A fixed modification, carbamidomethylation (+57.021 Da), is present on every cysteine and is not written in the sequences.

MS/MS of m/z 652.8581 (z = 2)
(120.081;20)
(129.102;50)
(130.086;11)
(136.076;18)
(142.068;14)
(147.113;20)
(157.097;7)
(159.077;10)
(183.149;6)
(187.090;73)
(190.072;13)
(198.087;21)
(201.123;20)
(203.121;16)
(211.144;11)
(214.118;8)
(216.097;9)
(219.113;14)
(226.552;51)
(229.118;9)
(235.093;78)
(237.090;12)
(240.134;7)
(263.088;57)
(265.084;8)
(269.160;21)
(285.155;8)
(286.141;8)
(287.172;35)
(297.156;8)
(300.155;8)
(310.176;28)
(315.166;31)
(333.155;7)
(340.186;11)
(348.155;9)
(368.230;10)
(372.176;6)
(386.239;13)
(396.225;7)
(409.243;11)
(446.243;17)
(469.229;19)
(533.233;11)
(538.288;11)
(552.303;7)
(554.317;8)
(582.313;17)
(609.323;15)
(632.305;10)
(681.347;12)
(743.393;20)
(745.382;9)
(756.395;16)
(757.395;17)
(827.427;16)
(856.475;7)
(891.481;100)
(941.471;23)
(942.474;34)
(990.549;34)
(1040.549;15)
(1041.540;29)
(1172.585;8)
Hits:
#1 GTGVVPLEELYK (confidence 0.99)
Modified residues: none; Formula: C60H97N13O19; Share of listed intensity explained: 38%; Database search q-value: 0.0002; Source protein: (E)-4-hydroxy-3-methyl-but-2-enyl pyrophosphate reductase (Ferpe_1885, H9UEJ1); Position in protein: 359-370; Organism: Fervidobacterium pennivorans; Neutral mass: 1303.702 Da
Annotated peaks: 129.10 = y1-H2O, 130.09 = y1-NH3, 136.08 = immonium Y, 147.11 = y1, 159.08 = b2, 198.09 = b3-H2O, 216.10 = b3, 287.17 = a4, 297.16 = b4-H2O, 310.18 = y2, 315.17 = b4, 340.19 = internal PLE, 372.18 = internal LEE, 396.23 = b5-H2O, 446.24 = y7++, 469.23 = internal PLEE, 552.30 = y4, 582.31 = internal PLEEL, 681.35 = y5, 891.48 = y7, 990.55 = y8
Further peaks fit a co-eluting peptide: MMVNAFAEVYK [z=2] - 263.09 = b2, 409.24 = y3, 538.29 = y4, 609.32 = y5, 756.40 = y6, 827.43 = y7, 941.47 = y8

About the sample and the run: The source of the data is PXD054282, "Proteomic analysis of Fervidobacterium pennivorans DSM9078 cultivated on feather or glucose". The sample derives from Fervidobacterium pennivorans DSM 9078. Conditions of this sample: strain: DSM 9078; genome: CP003260. Digestion enzyme: trypsin. Recorded on Orbitrap Exploris 480.